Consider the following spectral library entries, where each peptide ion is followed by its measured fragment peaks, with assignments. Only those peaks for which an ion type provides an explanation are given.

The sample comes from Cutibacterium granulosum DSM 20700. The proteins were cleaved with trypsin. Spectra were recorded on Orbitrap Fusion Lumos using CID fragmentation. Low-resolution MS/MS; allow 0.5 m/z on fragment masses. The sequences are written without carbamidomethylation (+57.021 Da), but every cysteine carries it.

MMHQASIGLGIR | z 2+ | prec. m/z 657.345
345.15 / 11 y_3+, 400.19 / 15 b_3+, 515.44 / 14 y_5+, 526.63 / 62 y_10++
599.26 / 9 b_5+, 649.24 / 100 precursor-NH3++, 715.53 / 22 y_7+, 786.60 / 21 y_8+
914.51 / 76 y_9+, 915.68 / 50 y_9+ isotope
Confidence: confident

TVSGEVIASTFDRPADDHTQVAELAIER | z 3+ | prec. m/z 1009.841
417.38 / 14 y_3+, 456.33 / 24 b_5-H2O+, 555.34 / 38 b_6-H2O+, 601.35 / 32 y_5+
602.36 / 12 y_5+ isotope, 634.09 / 13 y_11++ or b_18+++, 668.36 / 17 b_7-H2O+, 691.36 / 17 y_12++
730.46 / 22 y_6+, 739.42 / 21 b_8-H2O+, 801.48 / 59 y_7+, 802.41 / 26 y_7+ isotope
872.49 / 18 b_17-H2O++, 900.56 / 17 y_8+, 911.32 / 48 y_16++, 943.39 / 36 y_26+++
950.20 / 13 b_18++, 991.49 / 26 b_19-H2O++, 1000.93 / 34 b_19++, 1028.61 / 23 y_9+
1042.20 / 17 y_18++, 1092.94 / 13 y_19++, 1114.13 / 26 b_21++, 1129.67 / 38 y_10+
1130.73 / 15 y_10+ isotope, 1136.36 / 50 y_20++, 1171.95 / 100 y_21++, 1228.40 / 44 y_22++
1266.67 / 27 y_11+, 1363.82 / 19 b_13+ or y_12-H2O+, 1414.35 / 17 y_26++, 1646.97 / 32 b_16+
1647.90 / 28 b_16+ isotope
Confidence: confident

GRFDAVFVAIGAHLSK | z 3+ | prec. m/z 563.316
234.12 / 6 y_2+, 347.20 / 14 y_3+, 397.46 / 9 b_7++, 446.92 / 23 b_8++
476.28 / 4 b_4+, 482.48 / 23 b_9++, 484.30 / 16 y_4+, 485.34 / 5 y_4+ isotope
522.00 / 8 y_10++, 555.36 / 17 y_5+, 556.36 / 5 y_5+ isotope, 612.36 / 100 y_6+
613.34 / 35 y_6+ isotope, 646.37 / 22 b_6+, 647.37 / 8 b_6+ isotope, 725.49 / 45 y_7+
726.48 / 18 y_7+ isotope, 727.75 / 12 b_14++, 738.11 / 14 y_14++, 771.54 / 6 b_15++
778.45 / 3 y_8-H2O+, 793.44 / 48 b_7+, 794.45 / 21 b_7+ isotope, 796.51 / 48 y_8+
797.56 / 22 y_8+ isotope, 892.59 / 19 b_8+, 893.55 / 6 b_8+ isotope, 895.55 / 6 y_9+
963.52 / 18 b_9+
Confidence: confident

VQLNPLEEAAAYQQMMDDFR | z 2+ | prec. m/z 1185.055
455.22 / 13 b_4+, 552.34 / 9 y_4+ or b_5+, 683.38 / 31 y_5+, 777.46 / 12 b_7-NH3+
794.48 / 10 b_7+, 814.38 / 47 y_6+, 815.52 / 17 y_6+ isotope, 895.55 / 9 a_8+
906.52 / 8 b_8-NH3+, 923.49 / 11 b_8+, 942.52 / 37 y_7+, 943.44 / 21 y_7+ isotope
994.56 / 18 b_9+, 995.56 / 10 b_9+ isotope, 1048.68 / 10 b_10-NH3+, 1053.43 / 18 y_8-NH3+
1065.70 / 32 b_10+, 1066.62 / 21 b_10+ isotope, 1070.54 / 64 y_8+, 1071.57 / 34 y_8+ isotope
1119.82 / 7 b_11-NH3+, 1136.64 / 45 b_11+, 1137.73 / 26 b_11+ isotope, 1233.64 / 100 y_9+
1234.62 / 70 y_9+ isotope, 1299.73 / 27 b_12+, 1300.68 / 19 b_12+ isotope, 1304.64 / 74 y_10+
1305.68 / 53 y_10+ isotope, 1375.69 / 46 y_11+, 1376.70 / 39 y_11+ isotope, 1427.89 / 7 b_13+
1446.76 / 24 y_12+, 1447.59 / 22 y_12+ isotope, 1555.81 / 9 b_14+, 1575.74 / 20 y_13+
1686.98 / 12 b_15+, 1688.04 / 10 b_15+ isotope, 1704.78 / 16 y_14+, 1914.98 / 20 y_16+ or b_17-H2O+
1915.92 / 27 b_17-NH3+, 1917.02 / 19 b_17-NH3+ isotope
Confidence: confident